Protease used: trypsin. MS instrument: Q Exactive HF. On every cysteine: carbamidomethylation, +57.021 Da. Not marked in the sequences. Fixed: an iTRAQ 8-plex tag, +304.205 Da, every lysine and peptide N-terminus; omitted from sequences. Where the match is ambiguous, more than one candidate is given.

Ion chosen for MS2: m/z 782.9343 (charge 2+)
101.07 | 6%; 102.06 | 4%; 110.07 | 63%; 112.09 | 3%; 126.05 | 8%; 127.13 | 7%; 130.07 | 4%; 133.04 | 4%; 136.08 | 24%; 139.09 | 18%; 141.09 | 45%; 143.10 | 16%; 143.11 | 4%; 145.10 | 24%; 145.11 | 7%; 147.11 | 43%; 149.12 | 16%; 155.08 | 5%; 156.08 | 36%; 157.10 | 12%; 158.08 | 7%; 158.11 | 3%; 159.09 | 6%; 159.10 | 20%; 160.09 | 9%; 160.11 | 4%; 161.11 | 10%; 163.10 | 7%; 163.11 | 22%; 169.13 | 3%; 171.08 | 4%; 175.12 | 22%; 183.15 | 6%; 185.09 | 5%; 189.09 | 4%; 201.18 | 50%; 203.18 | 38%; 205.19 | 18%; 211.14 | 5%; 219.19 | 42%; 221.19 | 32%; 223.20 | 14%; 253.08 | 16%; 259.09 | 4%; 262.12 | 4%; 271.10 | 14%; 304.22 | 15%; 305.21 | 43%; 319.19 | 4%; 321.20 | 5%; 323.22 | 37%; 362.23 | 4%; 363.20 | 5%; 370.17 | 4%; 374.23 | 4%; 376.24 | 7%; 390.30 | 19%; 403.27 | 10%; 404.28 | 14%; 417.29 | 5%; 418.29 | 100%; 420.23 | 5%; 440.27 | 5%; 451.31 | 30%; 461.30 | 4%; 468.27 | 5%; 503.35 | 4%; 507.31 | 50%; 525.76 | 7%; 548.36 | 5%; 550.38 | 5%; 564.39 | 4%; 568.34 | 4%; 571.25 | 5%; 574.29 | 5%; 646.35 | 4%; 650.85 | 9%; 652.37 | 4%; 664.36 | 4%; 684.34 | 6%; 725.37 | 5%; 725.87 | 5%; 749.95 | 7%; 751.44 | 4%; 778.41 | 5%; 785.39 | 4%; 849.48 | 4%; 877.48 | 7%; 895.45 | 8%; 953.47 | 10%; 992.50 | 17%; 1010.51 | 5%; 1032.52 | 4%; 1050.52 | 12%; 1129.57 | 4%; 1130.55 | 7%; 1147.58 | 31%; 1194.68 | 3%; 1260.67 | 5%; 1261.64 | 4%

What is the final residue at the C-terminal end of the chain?
H, histidine.

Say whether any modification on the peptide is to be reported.
None to report.

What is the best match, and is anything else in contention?
LPPPATLSNVDH (prob. 0.99)

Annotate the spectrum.
b1 at 418.29, Imm-H at 110.07, y1 at 156.08, y11 at 1147.58, a1 at 390.30, y2 at 271.10, y10 at 1050.52, y9 at 953.47, y10++ at 525.76, y11-NH3 at 1130.55, y6 at 684.34, y11++ at 574.29, y5 at 571.25, int PPPA at 363.20, y7 at 785.39, y10-H2O at 1032.52, y11-H2O at 1129.57, y3 at 370.17

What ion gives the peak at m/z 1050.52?
The ion observed at m/z 1050.52 is y10. It represents the last 10 residues (PPATLSNVDH), charge 1+.

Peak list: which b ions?
b1.